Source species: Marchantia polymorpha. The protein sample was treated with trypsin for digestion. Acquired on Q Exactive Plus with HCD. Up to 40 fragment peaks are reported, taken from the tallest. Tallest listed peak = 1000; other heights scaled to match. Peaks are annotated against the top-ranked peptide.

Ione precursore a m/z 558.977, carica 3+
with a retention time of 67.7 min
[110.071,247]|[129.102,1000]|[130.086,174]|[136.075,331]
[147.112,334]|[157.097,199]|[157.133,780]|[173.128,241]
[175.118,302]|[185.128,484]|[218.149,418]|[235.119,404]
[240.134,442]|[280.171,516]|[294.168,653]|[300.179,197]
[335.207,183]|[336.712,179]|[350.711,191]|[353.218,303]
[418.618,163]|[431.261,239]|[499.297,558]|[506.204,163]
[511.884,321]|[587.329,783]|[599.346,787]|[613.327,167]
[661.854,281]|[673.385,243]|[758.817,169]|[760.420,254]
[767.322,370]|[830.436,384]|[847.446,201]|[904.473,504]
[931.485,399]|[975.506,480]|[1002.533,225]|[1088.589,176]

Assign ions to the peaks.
[(129.102, "y1-H2O"), (587.329, "b5"), (157.133, "int(LA-CO)"), (294.168, "b5^2+"), (904.473, "y9"), (185.128, "int(LA)"), (975.506, "y10"), (240.134, "b2"), (218.149, "y2"), (235.119, "int(PH)"), (147.112, "y1"), (353.218, "b3"), (661.854, "y13^2+"), (760.420, "y7"), (110.071, "Imm-H"), (673.385, "y6"), (431.261, "y4"), (1002.533, "b10"), (847.446, "y8"), (350.711, "b6^2+"), (335.207, "b3-H2O"), (1088.589, "y11"), (130.086, "y1-NH3"), (613.327, "y12^2+")]

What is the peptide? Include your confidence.
[Gln->pyro-Glu]-QKLPHLAGSSIENVAK - 99%

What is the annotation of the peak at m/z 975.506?
At m/z 975.506: y10, corresponding to the last 10 residues (AGSSIENVAK), charge 1+.

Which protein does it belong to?
transketolase (AXG93_3340s1130, A0A176VV86), residues 735 to 750.